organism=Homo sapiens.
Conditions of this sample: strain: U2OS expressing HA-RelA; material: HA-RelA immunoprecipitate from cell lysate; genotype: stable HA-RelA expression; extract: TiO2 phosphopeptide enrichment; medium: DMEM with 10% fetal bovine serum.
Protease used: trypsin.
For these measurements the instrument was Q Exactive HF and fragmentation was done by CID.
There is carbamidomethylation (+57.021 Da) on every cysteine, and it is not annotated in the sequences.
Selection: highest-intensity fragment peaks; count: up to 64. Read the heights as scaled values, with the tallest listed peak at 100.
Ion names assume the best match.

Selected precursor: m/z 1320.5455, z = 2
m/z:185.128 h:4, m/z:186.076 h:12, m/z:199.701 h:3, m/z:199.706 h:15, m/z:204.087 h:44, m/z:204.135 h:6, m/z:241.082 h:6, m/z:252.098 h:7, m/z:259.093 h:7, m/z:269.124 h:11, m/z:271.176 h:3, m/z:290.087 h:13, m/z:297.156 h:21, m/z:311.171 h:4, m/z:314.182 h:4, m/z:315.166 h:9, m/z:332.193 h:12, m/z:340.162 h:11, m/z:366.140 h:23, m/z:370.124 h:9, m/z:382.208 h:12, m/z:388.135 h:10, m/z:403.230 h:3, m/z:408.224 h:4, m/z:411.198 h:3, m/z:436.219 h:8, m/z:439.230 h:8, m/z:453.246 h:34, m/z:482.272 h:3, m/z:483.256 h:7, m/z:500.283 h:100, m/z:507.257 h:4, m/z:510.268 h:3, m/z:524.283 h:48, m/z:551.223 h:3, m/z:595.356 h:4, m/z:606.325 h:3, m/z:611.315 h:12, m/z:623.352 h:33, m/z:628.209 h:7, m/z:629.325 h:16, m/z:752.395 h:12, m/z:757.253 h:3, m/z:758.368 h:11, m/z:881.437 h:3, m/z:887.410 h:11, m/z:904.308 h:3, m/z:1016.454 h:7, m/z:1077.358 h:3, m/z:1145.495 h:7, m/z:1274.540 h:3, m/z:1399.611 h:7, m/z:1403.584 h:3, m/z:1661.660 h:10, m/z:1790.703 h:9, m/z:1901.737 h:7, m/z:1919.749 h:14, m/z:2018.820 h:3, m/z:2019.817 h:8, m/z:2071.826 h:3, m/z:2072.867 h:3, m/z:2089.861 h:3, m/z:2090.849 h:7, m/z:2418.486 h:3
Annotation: y2 +GK = 204.135, y3 +Q = 332.193, y4 +A = 403.230, y5 +P = 500.283, y6 +E = 629.325, y7 +E = 758.368, y8 +E = 887.410, y9 +E = 1016.454, y10 +E = 1145.495, y11 +E = 1274.540, y12 +E = 1403.584, y14 +EE = 1661.660, y15 +E = 1790.703, y16 +E = 1919.749, y17 +V = 2018.820, y18 +A = 2089.861, b2 +AL = 185.128, b5 +S(+79.97)QA = 551.223, y3-H2O = 314.182, y3-NH3 = 315.166, y5-NH3 = 483.256, y6-H2O = 611.315, y16-H2O = 1901.737, b4-H3PO4 = 382.208, b5-H3PO4 = 453.246, b6-H3PO4 = 524.283, b7-H3PO4 = 623.352, b8-H3PO4 = 752.395, b9-H3PO4 = 881.437, int(EE-H2O) = 241.082, int(EE) = 259.093, int(PAQ) = 297.156, int(EEE-H2O) = 370.124, int(EEE) = 388.135
Rank 1: ALS(+79.97)QAAVEEEEEEEEEEEPAQGK
Chance of being right: 99%
Modifications: phosphorylation on S3
Calculated mass: 2639.0647 Da
Error: +4.4 ppm
Intensity explained: 66%
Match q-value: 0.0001
Species: Homo sapiens
Precursor neutral mass: 2639.076 Da
Residues the ladder does not order: A1-L2, S3-A5, G22-K23